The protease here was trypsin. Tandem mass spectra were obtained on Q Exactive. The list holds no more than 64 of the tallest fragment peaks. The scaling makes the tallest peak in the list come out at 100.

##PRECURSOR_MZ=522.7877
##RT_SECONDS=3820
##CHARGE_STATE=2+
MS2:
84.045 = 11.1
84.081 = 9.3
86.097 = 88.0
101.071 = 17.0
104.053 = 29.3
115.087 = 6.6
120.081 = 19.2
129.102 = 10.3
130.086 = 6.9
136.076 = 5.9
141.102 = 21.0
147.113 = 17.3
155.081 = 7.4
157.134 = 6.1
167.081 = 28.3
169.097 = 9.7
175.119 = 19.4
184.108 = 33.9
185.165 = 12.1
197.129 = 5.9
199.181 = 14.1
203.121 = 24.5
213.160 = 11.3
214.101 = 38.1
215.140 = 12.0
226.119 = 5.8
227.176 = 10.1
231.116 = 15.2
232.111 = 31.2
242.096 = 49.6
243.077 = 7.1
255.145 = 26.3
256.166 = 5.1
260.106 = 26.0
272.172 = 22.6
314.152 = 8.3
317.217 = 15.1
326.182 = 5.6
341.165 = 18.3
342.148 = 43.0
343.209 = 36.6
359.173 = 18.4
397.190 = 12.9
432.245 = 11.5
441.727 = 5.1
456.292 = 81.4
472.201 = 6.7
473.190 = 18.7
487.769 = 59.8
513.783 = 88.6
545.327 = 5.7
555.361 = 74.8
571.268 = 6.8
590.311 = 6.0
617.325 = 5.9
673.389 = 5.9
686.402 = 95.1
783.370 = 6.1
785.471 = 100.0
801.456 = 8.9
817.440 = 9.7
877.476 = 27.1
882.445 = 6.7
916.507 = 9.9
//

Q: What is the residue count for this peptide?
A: The peptide has 9 residues.

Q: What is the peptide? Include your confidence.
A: QMVMVLAPR
Confidence in the match: high, 99%

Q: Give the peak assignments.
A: immonium Q-NH3 (84.05), immonium L/I (86.10), a1 (101.07), immonium M (104.05), int. AP-CO (141.10), int. AP (169.10), y1 (175.12), int. VL-CO (185.17), int. MV-CO (203.12), int. VL (213.16), int. MV (231.12), a2 (232.11), b2-H2O (242.10), b2-NH3 (243.08), y2-NH3 (255.15), b2 (260.11), y2 (272.17), y3-NH3 (326.18), b3-H2O (341.17), b3-NH3 (342.15), y3 (343.21), b3 (359.17), y4 (456.29), b4-H2O (472.20), b4-NH3 (473.19), parent-H2O(2+) (513.78), y5 (555.36), b5-H2O (571.27), y6 (686.40), y7 (785.47), y8 (916.51)

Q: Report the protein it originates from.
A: Translation initiation factor IF-3 (infC, A0A9W6LS55, Methylocystis echinoides), residues 167 to 175 (shared; other genes: 1).

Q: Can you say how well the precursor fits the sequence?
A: The m/z calculates to 522.7883, so the error is -1.1 ppm.

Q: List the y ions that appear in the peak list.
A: y1, y2, y3, y4, y5, y6, y7 and y8.

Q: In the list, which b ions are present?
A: b2 and b3.